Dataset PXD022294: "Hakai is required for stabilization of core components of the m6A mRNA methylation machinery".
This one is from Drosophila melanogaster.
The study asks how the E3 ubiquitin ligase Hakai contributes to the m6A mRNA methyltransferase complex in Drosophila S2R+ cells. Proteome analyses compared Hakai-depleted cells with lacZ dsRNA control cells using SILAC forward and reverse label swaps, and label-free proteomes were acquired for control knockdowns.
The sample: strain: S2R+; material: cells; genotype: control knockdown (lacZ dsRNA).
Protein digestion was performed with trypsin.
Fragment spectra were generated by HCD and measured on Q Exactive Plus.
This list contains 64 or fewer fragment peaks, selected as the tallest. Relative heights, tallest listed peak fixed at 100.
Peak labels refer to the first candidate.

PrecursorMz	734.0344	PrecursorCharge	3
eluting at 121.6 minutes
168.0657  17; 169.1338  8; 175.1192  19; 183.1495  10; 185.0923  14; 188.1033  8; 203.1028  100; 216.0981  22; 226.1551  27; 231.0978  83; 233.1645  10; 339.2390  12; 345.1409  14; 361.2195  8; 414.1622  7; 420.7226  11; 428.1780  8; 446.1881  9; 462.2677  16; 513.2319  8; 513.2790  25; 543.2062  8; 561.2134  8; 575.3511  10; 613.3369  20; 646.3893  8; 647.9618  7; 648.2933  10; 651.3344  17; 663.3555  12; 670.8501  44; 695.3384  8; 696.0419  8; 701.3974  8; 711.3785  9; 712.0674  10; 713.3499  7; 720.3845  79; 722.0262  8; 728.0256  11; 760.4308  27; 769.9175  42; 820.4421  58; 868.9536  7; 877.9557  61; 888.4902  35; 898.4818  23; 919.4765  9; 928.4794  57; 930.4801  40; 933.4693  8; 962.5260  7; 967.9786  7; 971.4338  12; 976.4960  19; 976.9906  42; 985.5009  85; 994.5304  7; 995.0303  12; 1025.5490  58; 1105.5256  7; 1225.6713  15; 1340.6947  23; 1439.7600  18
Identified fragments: 175.1192 is y1; 188.1033 is int(NT-CO); 203.1028 is a2; 216.0981 is int(NT); 231.0978 is b2; 345.1409 is b3; 361.2195 is y3; 428.1780 is b4-H2O; 446.1881 is b4; 462.2677 is y4; 513.2790 is y9(2+); 543.2062 is b5-H2O; 561.2134 is b5; 575.3511 is y5; 613.3369 is y11(2+); 646.3893 is y6; 648.2933 is b12-NH3(2+); 670.8501 is y12(2+); 711.3785 is y13-H2O(2+); 720.3845 is y13(2+); 728.0256 is prec-H2O(3+); 760.4308 is y7; 769.9175 is y14(2+); 820.4421 is y15(2+); 868.9536 is y16-H2O(2+); 877.9557 is y16(2+); 888.4902 is y8; 919.4765 is y17-H2O(2+); 928.4794 is y17(2+); 976.4960 is y18-H2O(2+); 976.9906 is y18-NH3(2+); 985.5009 is y18(2+); 1025.5490 is y9; 1225.6713 is y11; 1340.6947 is y12; 1439.7600 is y13
Leading candidate: TENTDTVVDSIHQNAITSVR
ID confidence: high, 99%
Chemical formula: C90H150N28O36 | Calculated monoisotopic mass: 2199.0768 Da | Cleavages seen: 16 of 19 | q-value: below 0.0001 | Protein: Actin-related protein 2/3 complex subunit (Arpc1, O97182) | Species: Drosophila melanogaster | Precursor neutral mass: 2199.081 Da | Residues the ladder does not order: T1-E2, S10-I11, S18-V19